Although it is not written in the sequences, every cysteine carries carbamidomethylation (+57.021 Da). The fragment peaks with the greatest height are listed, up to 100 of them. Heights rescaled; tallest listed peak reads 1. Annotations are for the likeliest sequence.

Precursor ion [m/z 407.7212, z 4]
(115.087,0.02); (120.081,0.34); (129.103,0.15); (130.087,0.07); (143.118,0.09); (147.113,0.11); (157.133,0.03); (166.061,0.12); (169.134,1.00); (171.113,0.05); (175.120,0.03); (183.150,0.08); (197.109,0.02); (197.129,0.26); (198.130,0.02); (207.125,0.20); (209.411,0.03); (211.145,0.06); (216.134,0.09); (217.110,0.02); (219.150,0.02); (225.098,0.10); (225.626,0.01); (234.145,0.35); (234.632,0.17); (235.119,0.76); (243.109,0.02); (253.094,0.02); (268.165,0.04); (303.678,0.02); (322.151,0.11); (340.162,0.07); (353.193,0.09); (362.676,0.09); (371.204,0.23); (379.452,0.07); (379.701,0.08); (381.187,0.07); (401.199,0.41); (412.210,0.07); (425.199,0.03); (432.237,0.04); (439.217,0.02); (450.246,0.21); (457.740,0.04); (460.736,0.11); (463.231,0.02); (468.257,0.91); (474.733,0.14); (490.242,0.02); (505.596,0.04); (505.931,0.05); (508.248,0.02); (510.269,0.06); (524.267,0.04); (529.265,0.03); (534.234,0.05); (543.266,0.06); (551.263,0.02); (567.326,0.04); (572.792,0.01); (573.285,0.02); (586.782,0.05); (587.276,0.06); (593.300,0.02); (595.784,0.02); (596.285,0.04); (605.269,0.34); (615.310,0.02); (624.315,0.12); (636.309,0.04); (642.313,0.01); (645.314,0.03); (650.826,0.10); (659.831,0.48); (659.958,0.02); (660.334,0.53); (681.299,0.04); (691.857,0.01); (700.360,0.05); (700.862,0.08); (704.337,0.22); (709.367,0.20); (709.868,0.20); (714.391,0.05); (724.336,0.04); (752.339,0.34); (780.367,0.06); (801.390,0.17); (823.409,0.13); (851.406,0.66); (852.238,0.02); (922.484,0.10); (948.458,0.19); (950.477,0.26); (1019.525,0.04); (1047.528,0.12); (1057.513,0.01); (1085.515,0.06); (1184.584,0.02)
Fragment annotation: 147.113 = y1 +K | 234.145 = y2 +S | 371.204 = y3 +H | 468.257 = y4 +P | 234.632 = y4^2 | 567.326 = y5 +V | 714.391 = y6 +F | 624.315 = y10^2 | 659.831 = y11^2 +A | 709.367 = y12^2 +V | 505.596 = y13^3 +P | 379.452 = y13^4 | 211.145 = b2 +IP | 457.740 = b8^2 | 129.103 = y1-18 | 130.087 = y1-17 | 216.134 = y2-18 | 353.193 = y3-18 | 450.246 = y4-18 | 225.626 = y4-18^2 | 615.310 = y10-18^2 | 650.826 = y11-18^2 | 700.360 = y12-18^2 | 183.150 = a2 | 268.165 = internal PVA | 322.151 = internal PHS | 490.242 = internal AFRD | 534.234 = internal FRDD | 120.081 = imm(F) | 379.701 = y13^4+i | 505.931 = y13^3+i | 660.334 = y11^2+i | 700.862 = y12-18^2+i | 709.868 = y12^2+i
Assignment: IPVAFRDDFVPHSK
Posterior probability: 99%
Also possible: none
Chemical formula: C76H114N20O20 | Intensity explained: 42% | Cleavages seen: 10 of 13 | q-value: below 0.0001 | Precursor neutral mass: 1626.856 Da | Residues the ladder does not order: F5-D8

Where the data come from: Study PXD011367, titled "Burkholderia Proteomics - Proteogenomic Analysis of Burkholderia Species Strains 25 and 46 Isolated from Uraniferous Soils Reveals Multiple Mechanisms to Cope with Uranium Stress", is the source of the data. Organism: Burkholderia sp. H5.7(2011). Sample details: strain: SRS-46; genome: SAMN08567954; material: cells; treatment: untreated (no uranium); dose: 0 µM uranium; time: 1 day; medium: 4 M medium with 0.04% yeast extract. Enzyme used for proteolysis: trypsin. Spectra from Q Exactive.